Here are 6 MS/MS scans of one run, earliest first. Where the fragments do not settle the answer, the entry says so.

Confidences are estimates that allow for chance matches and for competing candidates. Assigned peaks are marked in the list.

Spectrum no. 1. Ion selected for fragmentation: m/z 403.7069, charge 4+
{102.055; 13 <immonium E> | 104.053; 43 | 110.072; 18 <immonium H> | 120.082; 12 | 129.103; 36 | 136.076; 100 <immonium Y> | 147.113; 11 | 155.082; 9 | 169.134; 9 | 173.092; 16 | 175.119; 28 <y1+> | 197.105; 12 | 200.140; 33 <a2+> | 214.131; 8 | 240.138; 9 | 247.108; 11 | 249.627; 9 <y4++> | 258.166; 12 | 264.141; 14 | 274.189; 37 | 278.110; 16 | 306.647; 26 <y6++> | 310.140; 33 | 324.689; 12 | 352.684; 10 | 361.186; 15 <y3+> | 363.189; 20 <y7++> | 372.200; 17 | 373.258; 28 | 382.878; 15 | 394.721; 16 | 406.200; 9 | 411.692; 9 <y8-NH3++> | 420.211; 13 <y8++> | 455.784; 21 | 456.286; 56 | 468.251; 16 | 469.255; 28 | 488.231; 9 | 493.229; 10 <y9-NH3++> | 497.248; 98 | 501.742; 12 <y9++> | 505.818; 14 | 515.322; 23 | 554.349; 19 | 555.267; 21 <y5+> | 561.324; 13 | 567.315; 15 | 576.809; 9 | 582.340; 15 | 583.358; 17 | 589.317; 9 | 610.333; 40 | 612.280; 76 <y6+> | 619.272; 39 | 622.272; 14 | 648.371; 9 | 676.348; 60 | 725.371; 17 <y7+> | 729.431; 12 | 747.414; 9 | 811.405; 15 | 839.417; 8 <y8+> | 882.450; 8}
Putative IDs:
  GK(+42.01)PGEVYNIGGHGER [fairly high, 85%]
  (+42.01)-GKPGEVYNIGGHGER [very low, 5%]

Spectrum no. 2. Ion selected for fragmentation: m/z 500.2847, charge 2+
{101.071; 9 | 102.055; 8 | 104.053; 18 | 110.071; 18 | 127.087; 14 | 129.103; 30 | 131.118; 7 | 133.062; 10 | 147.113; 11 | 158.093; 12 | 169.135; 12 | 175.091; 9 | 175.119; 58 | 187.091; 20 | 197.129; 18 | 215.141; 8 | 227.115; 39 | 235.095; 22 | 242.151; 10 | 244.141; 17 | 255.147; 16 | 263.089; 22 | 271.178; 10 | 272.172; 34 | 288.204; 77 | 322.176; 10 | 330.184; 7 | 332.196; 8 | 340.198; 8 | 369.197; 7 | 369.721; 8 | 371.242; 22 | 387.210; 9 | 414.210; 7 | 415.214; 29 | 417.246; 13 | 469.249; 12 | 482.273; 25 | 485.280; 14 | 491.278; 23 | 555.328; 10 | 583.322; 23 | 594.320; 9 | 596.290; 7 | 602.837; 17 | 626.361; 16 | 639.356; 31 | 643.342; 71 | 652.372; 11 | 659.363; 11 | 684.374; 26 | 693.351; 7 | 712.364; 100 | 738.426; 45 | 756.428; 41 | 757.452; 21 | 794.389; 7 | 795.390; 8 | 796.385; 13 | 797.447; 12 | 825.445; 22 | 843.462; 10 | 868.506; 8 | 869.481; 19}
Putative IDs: no reliable match

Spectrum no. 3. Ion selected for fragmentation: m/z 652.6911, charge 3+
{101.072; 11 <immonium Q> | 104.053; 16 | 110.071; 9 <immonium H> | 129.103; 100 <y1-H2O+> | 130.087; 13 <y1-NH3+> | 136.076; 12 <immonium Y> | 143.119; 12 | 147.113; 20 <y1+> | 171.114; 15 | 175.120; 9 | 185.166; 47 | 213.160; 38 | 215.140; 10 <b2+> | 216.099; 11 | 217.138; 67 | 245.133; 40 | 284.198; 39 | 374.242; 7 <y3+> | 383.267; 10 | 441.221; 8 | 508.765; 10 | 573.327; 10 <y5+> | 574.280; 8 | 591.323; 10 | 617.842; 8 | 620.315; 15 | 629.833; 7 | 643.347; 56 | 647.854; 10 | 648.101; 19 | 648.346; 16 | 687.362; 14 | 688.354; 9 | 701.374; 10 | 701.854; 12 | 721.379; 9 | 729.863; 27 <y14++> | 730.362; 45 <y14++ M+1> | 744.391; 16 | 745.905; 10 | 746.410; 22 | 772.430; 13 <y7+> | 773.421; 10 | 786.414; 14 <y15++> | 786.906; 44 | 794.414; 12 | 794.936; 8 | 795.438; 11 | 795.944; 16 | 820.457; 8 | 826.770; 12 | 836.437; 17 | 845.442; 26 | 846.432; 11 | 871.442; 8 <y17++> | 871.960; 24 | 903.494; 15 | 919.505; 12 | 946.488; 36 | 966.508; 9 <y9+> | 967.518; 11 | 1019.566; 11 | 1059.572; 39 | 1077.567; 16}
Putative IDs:
  TIAVIGYGSQGHAQAQNLK [low, 55%]
  TIAVLGYGSQGHAQAQNLK [very low, 20%]

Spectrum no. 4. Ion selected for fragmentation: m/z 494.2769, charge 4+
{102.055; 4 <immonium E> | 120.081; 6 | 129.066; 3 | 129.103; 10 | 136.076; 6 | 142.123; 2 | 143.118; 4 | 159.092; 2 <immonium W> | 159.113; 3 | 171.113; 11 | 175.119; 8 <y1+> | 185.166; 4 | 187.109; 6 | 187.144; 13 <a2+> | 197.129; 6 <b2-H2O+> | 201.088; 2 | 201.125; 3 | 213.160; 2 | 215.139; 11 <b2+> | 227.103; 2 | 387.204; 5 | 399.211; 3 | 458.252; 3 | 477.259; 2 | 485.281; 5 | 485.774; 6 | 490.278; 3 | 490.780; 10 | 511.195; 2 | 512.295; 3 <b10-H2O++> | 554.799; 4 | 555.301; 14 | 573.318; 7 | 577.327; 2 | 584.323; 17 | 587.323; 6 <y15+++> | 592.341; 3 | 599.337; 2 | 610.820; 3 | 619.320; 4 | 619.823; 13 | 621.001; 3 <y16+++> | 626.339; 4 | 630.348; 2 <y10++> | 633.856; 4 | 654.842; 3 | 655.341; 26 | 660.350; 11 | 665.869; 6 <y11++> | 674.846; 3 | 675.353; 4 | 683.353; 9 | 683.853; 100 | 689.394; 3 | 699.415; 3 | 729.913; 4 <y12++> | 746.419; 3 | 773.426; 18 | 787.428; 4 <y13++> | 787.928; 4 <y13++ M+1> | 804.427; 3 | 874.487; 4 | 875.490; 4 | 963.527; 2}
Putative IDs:
  LTSVDKANVLESSRLWR [high, 98%]

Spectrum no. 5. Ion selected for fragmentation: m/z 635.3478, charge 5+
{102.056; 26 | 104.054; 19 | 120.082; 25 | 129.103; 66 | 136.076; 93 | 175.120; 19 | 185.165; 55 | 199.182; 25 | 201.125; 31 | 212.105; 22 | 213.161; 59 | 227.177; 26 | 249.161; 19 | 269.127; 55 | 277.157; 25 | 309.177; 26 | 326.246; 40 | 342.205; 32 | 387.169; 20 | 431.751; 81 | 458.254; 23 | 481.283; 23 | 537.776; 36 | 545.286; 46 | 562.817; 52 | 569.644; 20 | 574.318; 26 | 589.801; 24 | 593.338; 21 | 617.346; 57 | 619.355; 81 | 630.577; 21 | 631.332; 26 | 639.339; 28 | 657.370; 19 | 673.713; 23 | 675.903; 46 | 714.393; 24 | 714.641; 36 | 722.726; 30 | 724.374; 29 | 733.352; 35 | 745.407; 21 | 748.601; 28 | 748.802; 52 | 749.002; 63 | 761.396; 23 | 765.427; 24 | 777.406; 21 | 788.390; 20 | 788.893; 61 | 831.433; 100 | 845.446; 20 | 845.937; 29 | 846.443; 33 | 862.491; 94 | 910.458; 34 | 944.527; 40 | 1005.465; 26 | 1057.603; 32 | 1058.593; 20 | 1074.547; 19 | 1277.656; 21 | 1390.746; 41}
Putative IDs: not identified

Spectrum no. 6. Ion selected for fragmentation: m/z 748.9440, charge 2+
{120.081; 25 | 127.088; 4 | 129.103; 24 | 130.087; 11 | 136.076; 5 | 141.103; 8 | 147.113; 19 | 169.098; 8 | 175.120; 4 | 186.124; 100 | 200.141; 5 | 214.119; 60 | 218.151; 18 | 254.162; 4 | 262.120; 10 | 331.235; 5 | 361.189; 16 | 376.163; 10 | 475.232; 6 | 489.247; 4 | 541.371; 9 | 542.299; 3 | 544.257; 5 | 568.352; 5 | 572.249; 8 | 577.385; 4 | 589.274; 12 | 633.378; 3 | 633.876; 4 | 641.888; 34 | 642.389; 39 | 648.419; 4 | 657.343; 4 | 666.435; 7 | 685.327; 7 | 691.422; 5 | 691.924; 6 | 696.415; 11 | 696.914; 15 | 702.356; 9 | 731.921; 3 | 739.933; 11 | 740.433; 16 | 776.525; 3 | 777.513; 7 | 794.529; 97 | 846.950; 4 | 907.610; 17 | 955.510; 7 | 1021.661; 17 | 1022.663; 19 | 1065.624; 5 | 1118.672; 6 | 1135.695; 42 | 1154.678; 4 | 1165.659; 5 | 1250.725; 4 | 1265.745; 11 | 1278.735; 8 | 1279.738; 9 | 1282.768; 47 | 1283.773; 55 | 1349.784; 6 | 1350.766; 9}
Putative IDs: no confident match

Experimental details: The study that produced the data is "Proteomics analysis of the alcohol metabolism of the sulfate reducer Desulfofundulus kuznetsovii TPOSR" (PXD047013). Sampled organism(s): Desulfofundulus sp. TPOSR. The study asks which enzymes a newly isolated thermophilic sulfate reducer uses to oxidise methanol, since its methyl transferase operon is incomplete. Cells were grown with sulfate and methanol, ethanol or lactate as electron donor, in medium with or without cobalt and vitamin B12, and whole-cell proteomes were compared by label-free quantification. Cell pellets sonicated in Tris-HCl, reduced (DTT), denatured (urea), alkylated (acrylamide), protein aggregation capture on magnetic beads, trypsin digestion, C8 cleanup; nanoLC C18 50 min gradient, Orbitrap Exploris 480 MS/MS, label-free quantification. Experimental condition: strain: TPOSR (DSM 110707); genome: GCF_011393055.1; material: cells; treatment: lactate (20 mM) as electron donor; time: mid-exponential phase. enzyme=trypsin. Instrument: Orbitrap Exploris 480; fragmentation: HCD.